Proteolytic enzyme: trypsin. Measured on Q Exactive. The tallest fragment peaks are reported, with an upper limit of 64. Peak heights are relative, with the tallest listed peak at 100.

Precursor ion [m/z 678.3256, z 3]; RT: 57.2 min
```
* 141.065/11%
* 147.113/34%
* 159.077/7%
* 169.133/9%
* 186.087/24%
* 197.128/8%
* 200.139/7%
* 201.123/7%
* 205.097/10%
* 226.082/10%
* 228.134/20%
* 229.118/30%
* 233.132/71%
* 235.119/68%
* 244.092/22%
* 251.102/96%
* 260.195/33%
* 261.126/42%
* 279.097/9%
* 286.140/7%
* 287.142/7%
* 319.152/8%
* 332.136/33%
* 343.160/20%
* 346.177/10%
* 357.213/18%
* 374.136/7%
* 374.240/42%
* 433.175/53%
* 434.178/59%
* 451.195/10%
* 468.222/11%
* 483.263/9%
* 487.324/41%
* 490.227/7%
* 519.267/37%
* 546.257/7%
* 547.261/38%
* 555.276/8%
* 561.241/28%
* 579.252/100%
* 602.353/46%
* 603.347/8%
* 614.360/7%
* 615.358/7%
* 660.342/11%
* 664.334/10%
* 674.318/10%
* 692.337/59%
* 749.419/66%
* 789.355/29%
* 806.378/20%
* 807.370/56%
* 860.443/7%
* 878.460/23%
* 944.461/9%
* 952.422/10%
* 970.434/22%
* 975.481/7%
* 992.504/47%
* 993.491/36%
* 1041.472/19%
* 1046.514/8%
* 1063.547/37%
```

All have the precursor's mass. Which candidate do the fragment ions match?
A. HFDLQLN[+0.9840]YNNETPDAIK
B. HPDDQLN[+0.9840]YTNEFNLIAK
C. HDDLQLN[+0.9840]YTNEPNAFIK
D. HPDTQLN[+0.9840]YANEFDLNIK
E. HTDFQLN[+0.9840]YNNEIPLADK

D fits best.

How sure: 0.98
Assignments:
| m/z | ion |
|---|---|
| 147.113 | y1 |
| 260.195 | y2 |
| 374.240 | y3 |
| 487.324 | y4 |
| 602.353 | y5 |
| 749.419 | y6 |
| 878.460 | y7 |
| 992.504 | y8 |
| 1063.547 | y9 |
| 235.119 | b2 |
| 451.195 | b4 |
| 579.252 | b5 |
| 692.337 | b6 |
| 807.370 | b7 |
| 970.434 | b8 |
| 1041.472 | b9 |
| 357.213 | y3-NH3 |
| 860.443 | y7-H2O |
| 975.481 | y8-NH3 |
| 1046.514 | y9-NH3 |
| 332.136 | b3-H2O |
| 433.175 | b4-H2O |
| 561.241 | b5-H2O |
| 674.318 | b6-H2O |
| 789.355 | b7-H2O |
| 952.422 | b8-H2O |
| 186.087 | internal AN |
| 200.139 | internal LN-CO |
| 201.123 | internal LN[+0.9840]-CO |
| 226.082 | internal NE-H2O |
| 228.134 | internal LN |
| 229.118 | internal LN[+0.9840] |
| 244.092 | internal NE |
| 251.102 | internal N[+0.9840]Y-CO |
| 279.097 | internal N[+0.9840]Y |
| 343.160 | internal DLN |
| 490.227 | internal FDLN |
| 555.276 | internal PDTQL |